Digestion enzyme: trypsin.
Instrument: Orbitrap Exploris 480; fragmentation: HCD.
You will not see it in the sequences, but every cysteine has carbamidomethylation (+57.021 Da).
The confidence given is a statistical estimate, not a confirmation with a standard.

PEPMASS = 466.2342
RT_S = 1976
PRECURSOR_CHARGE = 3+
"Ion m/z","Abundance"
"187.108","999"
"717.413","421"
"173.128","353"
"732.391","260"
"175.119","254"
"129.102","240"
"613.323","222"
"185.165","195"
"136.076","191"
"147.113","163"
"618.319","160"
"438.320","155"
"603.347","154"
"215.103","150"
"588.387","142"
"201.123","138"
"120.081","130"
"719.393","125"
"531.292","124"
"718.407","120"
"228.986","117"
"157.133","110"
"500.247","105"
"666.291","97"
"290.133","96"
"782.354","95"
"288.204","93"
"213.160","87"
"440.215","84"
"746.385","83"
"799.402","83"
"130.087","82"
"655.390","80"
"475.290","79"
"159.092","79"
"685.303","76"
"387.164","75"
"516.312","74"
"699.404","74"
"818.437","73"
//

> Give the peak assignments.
{"b2-H2O²⁺": 120.081, "Y immonium": 136.076, "y1": 175.119, "y2": 288.204, "y4": 531.292, "y5": 618.319, "b5": 666.291}

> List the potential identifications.
KQMYDLSDQIR
Reliability: very strong

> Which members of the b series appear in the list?
b5.

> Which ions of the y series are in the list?
y1, y2, y4 and y5.

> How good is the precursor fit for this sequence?
The mass error is -0.6 ppm, as the calculated m/z is 466.2345.

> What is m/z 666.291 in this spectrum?
You are looking at b5 at m/z 666.291, which corresponds to the first 5 residues (KQMYD), charge 1+.